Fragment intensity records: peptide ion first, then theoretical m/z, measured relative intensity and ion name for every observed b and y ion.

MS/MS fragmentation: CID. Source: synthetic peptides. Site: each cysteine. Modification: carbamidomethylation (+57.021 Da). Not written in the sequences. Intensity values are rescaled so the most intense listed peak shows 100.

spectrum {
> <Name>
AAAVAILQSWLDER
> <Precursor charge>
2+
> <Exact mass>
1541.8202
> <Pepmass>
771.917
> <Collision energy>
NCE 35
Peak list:
#1 mz:304.162 int:22 (y2)
#2 mz:313.187 int:6 (b4)
#3 mz:384.224 int:17 (b5)
#4 mz:419.188 int:38 (y3)
#5 mz:467.225 int:1 (y7 2+)
#6 mz:497.308 int:37 (b6)
#7 mz:523.767 int:1 (y8 2+)
#8 mz:532.273 int:32 (y4)
#9 mz:580.309 int:1 (y9 2+)
#10 mz:610.392 int:50 (b7)
#11 mz:615.828 int:1 (y10 2+)
#12 mz:665.362 int:6 (y11 2+)
#13 mz:700.880 int:5 (y12 2+)
#14 mz:718.352 int:50 (y5)
#15 mz:736.399 int:1 (y13 2+)
#16 mz:738.451 int:46 (b8)
#17 mz:805.384 int:100 (y6)
#18 mz:825.483 int:26 (b9)
#19 mz:933.442 int:72 (y7)
#20 mz:1011.562 int:20 (b10)
#21 mz:1046.526 int:61 (y8)
#22 mz:1124.646 int:40 (b11)
#23 mz:1159.611 int:26 (y9)
#24 mz:1230.648 int:21 (y10)
#25 mz:1239.673 int:9 (b12)
#26 mz:1329.716 int:1 (y11)
#27 mz:1368.716 int:7 (b13)
#28 mz:1400.753 int:1 (y12)
}

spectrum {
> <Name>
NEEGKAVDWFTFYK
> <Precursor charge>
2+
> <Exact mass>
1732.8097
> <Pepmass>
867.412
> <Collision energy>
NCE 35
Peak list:
#1 mz:244.093 int:2 (b2)
#2 mz:310.176 int:11 (y2)
#3 mz:373.135 int:19 (b3)
#4 mz:422.196 int:4 (b8 2+)
#5 mz:430.157 int:13 (b4)
#6 mz:457.245 int:16 (y3)
#7 mz:503.737 int:6 (y7 2+)
#8 mz:515.235 int:3 (b9 2+)
#9 mz:553.271 int:5 (y8 2+)
#10 mz:558.252 int:33 (b5)
#11 mz:558.292 int:33 (y4)
#12 mz:588.770 int:8 (b10 2+)
#13 mz:629.289 int:22 (b6)
#14 mz:639.293 int:7 (b11 2+)
#15 mz:652.837 int:10 (y10 2+)
#16 mz:681.348 int:13 (y11 2+)
#17 mz:705.361 int:25 (y5)
#18 mz:728.357 int:28 (b7)
#19 mz:745.869 int:23 (y12 2+)
#20 mz:794.359 int:17 (b13 2+)
#21 mz:810.391 int:31 (y13 2+)
#22 mz:843.384 int:69 (b8)
#23 mz:891.440 int:100 (y6)
#24 mz:1006.467 int:60 (y7)
#25 mz:1029.464 int:16 (b9)
#26 mz:1105.535 int:54 (y8)
#27 mz:1176.532 int:78 (b10)
#28 mz:1176.572 int:78 (y9)
#29 mz:1277.580 int:11 (b11)
#30 mz:1304.667 int:9 (y10)
#31 mz:1361.689 int:24 (y11)
#32 mz:1424.648 int:9 (b12)
#33 mz:1490.731 int:13 (y12)
#34 mz:1587.711 int:16 (b13)
}

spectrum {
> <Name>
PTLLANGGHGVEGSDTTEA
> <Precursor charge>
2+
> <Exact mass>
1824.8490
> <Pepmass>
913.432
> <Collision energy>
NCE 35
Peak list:
#1 mz:312.192 int:5 (b3)
#2 mz:320.145 int:5 (y3)
#3 mz:421.193 int:6 (y4)
#4 mz:425.276 int:9 (b4)
#5 mz:496.313 int:10 (b5)
#6 mz:509.277 int:2 (b11 2+)
#7 mz:536.220 int:5 (y5)
#8 mz:551.736 int:1 (y11 2+)
#9 mz:573.799 int:6 (b12 2+)
#10 mz:580.247 int:1 (y12 2+)
#11 mz:602.309 int:2 (b13 2+)
#12 mz:608.757 int:1 (y13 2+)
#13 mz:610.356 int:15 (b6)
#14 mz:623.252 int:4 (y6)
#15 mz:645.826 int:6 (b14 2+)
#16 mz:667.377 int:5 (b7)
#17 mz:680.273 int:19 (y7)
#18 mz:703.339 int:23 (b15 2+)
#19 mz:724.399 int:2 (b8)
#20 mz:753.863 int:34 (b16 2+)
#21 mz:757.840 int:4 (y16 2+)
#22 mz:804.387 int:32 (b17 2+)
#23 mz:809.316 int:44 (y8)
#24 mz:814.382 int:8 (y17 2+)
#25 mz:861.458 int:48 (b9)
#26 mz:864.905 int:3 (y18 2+)
#27 mz:868.908 int:100 (b18 2+)
#28 mz:918.479 int:4 (b10)
#29 mz:965.406 int:10 (y10)
#30 mz:1017.548 int:83 (b11)
#31 mz:1102.465 int:9 (y11)
#32 mz:1146.590 int:95 (b12)
#33 mz:1159.486 int:11 (y12)
#34 mz:1203.612 int:17 (b13)
#35 mz:1216.508 int:33 (y13)
#36 mz:1290.644 int:30 (b14)
#37 mz:1330.551 int:31 (y14)
#38 mz:1401.588 int:31 (y15)
#39 mz:1405.671 int:34 (b15)
#40 mz:1506.718 int:18 (b16)
#41 mz:1514.672 int:12 (y16)
#42 mz:1607.766 int:4 (b17)
#43 mz:1627.756 int:4 (y17)
#44 mz:1728.803 int:1 (y18)
}